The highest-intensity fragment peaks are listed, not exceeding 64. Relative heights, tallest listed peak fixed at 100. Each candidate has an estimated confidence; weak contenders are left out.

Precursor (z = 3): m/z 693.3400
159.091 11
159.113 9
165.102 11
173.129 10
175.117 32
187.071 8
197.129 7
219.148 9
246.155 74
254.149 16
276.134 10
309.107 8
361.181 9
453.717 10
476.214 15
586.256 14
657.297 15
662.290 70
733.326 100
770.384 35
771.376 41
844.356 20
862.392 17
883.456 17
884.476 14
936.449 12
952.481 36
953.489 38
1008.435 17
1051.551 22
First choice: FSDHVALLSVFQAWDDAR isolated at M+1 (prob. 90%)
Molecular formula: C95H137N25O28
Explained intensity: 77%
Bond coverage: 11 of 17
Protein's organism: Homo sapiens
Observed mass: 2076.998 Da (M+1 peak)
Residues the ladder does not order: F1-V5, S9-V10, F11-Q12
Peaks accounted for: [(159.091, "imm(W)"), (175.117, "y1"), (187.071, "internal DA"), (246.155, "y2"), (276.134, "internal FQ"), (361.181, "y3"), (476.214, "y4"), (586.256, "b5"), (657.297, "b6"), (662.290, "y5"), (733.326, "y6"), (770.384, "b7"), (844.356, "y7-17"), (883.456, "b8"), (952.481, "b9-18"), (953.489, "b9-18 M+1"), (1008.435, "y8"), (1051.551, "b10-18")]

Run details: Origin (species): Homo sapiens. Recorded for this sample: material: monocyte culture supernatant (secretome); method: SDS-PAGE in-gel digest, nanoLC-MS/MS Q Exactive HCD, label-free. Protease for the digest: trypsin. Precursors were fragmented using HCD.